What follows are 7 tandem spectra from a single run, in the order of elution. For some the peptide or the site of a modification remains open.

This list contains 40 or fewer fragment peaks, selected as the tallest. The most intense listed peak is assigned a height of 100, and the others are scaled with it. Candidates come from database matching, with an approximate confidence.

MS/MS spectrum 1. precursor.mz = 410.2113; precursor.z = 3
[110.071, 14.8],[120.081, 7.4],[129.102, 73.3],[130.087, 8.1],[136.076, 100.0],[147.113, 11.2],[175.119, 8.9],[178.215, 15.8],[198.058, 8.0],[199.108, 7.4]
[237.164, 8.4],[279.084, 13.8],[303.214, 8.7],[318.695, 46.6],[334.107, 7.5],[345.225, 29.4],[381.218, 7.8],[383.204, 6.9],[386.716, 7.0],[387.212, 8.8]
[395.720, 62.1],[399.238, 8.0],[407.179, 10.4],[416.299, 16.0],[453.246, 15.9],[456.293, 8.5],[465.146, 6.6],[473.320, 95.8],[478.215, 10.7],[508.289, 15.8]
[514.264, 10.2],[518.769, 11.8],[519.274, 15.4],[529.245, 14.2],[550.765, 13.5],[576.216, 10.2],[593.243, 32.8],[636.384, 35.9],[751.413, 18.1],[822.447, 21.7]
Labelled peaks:
* 136.076 = imm. Y
* 473.320 = y4
* 129.102 = y1-H2O
* 318.695 = y5++
* 636.384 = y5
* 593.243 = b5
* 822.447 = y7
* 751.413 = y6
* 416.299 = y3
* 519.274 = y9-CH4SO++ isotope
* 529.245 = b5-CH4SO
* 279.084 = MM[Oxidation] internal
* 550.765 = y9++
* 518.769 = y9-CH4SO++
* 147.113 = y1
* 478.215 = b4
* 407.179 = b3
* 576.216 = b5-NH3
* 303.214 = y2
* 456.293 = y4-NH3
* 237.164 = y4++
* 130.087 = y1-NH3
* 334.107 = M[Oxidation]AD internal
* 465.146 = MM[Oxidation]AD internal
Ranked matches: {"KMM[Oxidation]ADYGIRK": "moderate, 70%", "KM[Oxidation]MADYGIRK": "very low, 30%"}

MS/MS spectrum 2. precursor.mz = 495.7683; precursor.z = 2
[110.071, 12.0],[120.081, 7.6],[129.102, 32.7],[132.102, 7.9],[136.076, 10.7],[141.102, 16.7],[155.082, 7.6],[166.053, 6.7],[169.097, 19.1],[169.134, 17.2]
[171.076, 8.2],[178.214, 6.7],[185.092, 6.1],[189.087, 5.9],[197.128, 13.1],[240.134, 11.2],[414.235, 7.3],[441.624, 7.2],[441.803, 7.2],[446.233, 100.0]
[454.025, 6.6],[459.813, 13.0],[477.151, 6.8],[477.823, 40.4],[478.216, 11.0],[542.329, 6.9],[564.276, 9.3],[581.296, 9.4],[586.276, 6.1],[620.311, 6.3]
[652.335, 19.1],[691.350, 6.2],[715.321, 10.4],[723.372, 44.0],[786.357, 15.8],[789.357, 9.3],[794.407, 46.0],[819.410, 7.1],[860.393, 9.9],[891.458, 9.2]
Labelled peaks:
* 446.233 = y9++
* 794.407 = y8
* 723.372 = y7
* 652.335 = y6
* 169.097 = PA internal
* 169.134 = a2
* 141.102 = PA-CO internal
* 197.128 = b2
* 240.134 = PAA internal
* 581.296 = y5
* 891.458 = y9
* 414.235 = y9-CH4SO++
* 166.053 = y1
* 189.087 = y2-CH4SO
Ranked matches: {"VPAAASKISM[Oxidation]": "very high, 99%"}

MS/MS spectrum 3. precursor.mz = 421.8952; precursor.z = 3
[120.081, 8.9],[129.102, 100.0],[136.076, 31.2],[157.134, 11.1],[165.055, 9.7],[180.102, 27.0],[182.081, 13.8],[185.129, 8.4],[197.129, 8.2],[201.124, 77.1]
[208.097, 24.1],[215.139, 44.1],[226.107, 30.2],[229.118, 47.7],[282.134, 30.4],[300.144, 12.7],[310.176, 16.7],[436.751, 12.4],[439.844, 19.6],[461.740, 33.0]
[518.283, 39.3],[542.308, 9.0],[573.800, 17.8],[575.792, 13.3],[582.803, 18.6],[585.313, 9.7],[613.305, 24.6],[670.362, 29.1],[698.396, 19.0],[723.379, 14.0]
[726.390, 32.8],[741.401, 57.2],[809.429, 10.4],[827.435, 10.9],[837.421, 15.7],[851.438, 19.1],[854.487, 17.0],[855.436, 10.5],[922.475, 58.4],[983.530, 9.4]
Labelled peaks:
* 201.124 = a2
* 922.475 = y8
* 229.118 = b2
* 518.283 = y9++
* 461.740 = y8++
* 136.076 = imm. Y
* 851.438 = y7
* 582.803 = y10++
* 573.800 = y10-H2O++
* 310.176 = y2
* 723.379 = y6
* 182.081 = y1
Ranked matches: {"VEIAQREGAKY": "very high, 99%"}

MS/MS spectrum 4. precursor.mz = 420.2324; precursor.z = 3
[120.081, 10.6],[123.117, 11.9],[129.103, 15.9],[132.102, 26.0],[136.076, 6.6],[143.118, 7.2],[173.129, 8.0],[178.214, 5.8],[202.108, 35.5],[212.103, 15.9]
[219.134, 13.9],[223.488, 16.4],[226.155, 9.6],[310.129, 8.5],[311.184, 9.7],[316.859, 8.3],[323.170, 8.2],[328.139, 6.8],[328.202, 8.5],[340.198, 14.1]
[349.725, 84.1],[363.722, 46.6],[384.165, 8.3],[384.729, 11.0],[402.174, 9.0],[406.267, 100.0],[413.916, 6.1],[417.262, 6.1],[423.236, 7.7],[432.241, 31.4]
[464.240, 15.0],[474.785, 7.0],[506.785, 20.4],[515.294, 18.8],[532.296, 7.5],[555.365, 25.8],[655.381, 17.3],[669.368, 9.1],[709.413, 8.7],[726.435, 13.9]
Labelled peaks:
* 132.102 = y1
* 464.240 = b8++
* 340.198 = b3
* 219.134 = y2
* 226.155 = b2
* 323.170 = b3-NH3
Ranked matches: {"KPNPNKTM[Oxidation]ISL": "high, 90%"}

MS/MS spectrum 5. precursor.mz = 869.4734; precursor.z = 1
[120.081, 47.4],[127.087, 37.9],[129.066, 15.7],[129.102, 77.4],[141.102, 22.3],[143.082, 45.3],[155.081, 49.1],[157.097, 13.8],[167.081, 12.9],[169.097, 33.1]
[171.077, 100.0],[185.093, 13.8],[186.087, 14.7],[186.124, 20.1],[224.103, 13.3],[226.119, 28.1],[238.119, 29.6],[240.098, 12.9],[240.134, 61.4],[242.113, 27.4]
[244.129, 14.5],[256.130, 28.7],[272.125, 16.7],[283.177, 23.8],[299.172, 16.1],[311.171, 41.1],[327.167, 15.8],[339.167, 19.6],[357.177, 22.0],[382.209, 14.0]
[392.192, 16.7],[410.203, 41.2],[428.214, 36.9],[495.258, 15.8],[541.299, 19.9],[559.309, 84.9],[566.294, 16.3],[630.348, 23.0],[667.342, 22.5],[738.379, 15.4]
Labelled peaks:
* 559.309 = y6
* 240.134 = b3
* 311.171 = b4
* 428.214 = PSATA internal
* 169.097 = b2
* 238.119 = APS-H2O internal
* 256.130 = APS internal
* 226.119 = ATA-H2O internal
* 283.177 = a4
* 630.348 = y7
* 667.342 = b8
* 141.102 = a2
* 357.177 = PSAT internal
* 541.299 = y6-H2O
* 566.294 = b7
* 327.167 = AAPS internal
* 495.258 = b6
* 738.379 = b9
* 244.129 = ATA internal
Ranked matches: {"APAAPSATAL": "very high, 99%"}

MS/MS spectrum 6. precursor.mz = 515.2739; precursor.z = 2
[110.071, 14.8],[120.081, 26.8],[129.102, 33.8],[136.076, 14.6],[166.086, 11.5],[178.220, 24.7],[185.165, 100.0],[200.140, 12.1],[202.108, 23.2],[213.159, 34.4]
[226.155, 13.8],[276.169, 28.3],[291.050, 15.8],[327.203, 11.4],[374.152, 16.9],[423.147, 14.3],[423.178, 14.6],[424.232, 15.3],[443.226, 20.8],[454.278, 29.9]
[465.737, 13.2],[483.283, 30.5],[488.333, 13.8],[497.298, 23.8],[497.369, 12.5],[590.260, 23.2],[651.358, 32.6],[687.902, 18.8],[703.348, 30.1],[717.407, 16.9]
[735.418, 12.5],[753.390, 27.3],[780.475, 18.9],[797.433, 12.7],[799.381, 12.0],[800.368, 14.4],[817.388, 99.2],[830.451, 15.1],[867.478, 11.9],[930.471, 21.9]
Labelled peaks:
* 185.165 = a2
* 817.388 = y7
* 213.159 = b2
* 703.348 = y6
* 753.390 = y7-CH4SO
* 590.260 = y5
* 930.471 = y8
* 443.226 = y4
* 110.071 = imm. H
* 800.368 = y7-NH3
* 465.737 = y8++
* 799.381 = y7-H2O
* 327.203 = b3
Ranked matches: {"VLNLM[Oxidation]THSV": "very high, 99%"}

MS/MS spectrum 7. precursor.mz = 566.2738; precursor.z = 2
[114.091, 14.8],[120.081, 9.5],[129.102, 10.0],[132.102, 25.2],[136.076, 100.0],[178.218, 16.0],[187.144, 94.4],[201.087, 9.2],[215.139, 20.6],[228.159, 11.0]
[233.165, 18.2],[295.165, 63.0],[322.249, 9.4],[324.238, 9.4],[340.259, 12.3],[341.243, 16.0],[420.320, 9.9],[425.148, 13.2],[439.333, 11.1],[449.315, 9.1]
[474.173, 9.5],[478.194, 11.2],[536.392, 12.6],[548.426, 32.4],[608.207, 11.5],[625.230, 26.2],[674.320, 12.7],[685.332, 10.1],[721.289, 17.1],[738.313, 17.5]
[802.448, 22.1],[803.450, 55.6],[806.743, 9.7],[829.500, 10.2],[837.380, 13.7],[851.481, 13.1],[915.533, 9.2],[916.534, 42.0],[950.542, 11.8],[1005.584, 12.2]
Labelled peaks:
* 136.076 = imm. Y
* 295.165 = y2
* 625.230 = b5
* 132.102 = y1
* 738.313 = b6
* 721.289 = b6-NH3
* 114.091 = y1-H2O
* 837.380 = b7
* 425.148 = NYM[Oxidation] internal
* 608.207 = b5-NH3
* 478.194 = b4
* 201.087 = b2
Ranked matches: {"AENYM[Oxidation]IVYL": "very high, 99%"}

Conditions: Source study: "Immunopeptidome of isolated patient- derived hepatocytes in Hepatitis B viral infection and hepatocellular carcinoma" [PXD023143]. Species of origin: Homo sapiens. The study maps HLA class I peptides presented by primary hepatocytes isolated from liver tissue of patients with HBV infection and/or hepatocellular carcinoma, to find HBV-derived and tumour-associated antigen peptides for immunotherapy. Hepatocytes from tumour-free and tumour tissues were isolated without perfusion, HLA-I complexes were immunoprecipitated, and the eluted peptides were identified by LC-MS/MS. Recorded for this sample: extract: HLA-I bound peptides (immunoprecipitation). Enzyme field: none; sample not digested. Fragment spectra were generated by HCD and measured on Orbitrap Fusion Lumos.